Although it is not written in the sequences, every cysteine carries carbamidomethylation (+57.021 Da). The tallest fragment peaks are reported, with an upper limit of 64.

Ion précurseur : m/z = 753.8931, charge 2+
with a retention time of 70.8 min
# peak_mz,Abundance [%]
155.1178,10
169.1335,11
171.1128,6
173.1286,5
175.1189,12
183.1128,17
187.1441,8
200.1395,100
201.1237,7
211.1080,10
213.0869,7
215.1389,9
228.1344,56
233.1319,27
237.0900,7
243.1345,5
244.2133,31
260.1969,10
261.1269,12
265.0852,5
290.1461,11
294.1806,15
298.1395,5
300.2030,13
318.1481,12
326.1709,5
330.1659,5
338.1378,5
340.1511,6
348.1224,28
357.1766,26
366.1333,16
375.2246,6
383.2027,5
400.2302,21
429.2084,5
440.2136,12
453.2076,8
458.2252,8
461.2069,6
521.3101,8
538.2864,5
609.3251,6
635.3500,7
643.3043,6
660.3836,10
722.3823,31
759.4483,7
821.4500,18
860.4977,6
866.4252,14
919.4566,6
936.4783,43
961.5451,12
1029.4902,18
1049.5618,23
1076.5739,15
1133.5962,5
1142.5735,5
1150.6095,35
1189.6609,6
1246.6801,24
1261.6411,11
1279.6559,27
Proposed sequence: NLETLDVSNNLFK, firm, 99%
PTMs: none | Calculated mass: 1505.7726 Da | Share of listed intensity explained: 52% | Bond coverage: 9 of 12 | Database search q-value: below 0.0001 | Protein match: Leucine rich repeat / protein phosphatase 2C domain containing protein (EHI_137760, C4LZD9) | Observed mass: 1505.772 Da
Assigned peaks: 200.1395: a2; 228.1344: b2; 936.4783: y8; 1150.6095: y10; 722.3823: y6; 1279.6559: y11; 357.1766: b3; 1049.5618: y9; 821.4500: y7; 294.1806: y2; 440.2136: b4-H2O; 1261.6411: y11-H2O; 211.1080: b2-NH3; 215.1389: internal-TL; 458.2252: b4; 521.3101: y4; 187.1441: internal-TL-CO; 635.3500: y5; 340.1511: b3-NH3; 919.4566: y8-NH3; 429.2084: internal-SNNL; 330.1659: internal-TLD; 243.1345: internal-LE

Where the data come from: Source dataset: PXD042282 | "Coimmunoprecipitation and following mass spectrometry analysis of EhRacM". Sample species: Entamoeba histolytica HM-1:IMSS. Sample details: strain: HM-1:IMSS; material: trophozoites; genotype: HA-EhRacM overexpression; treatment: DSP crosslinking; medium: BIS medium; extract: anti-HA co-immunoprecipitation eluate. Proteins were digested with trypsin. Mass spectrometer used: Orbitrap Fusion Lumos.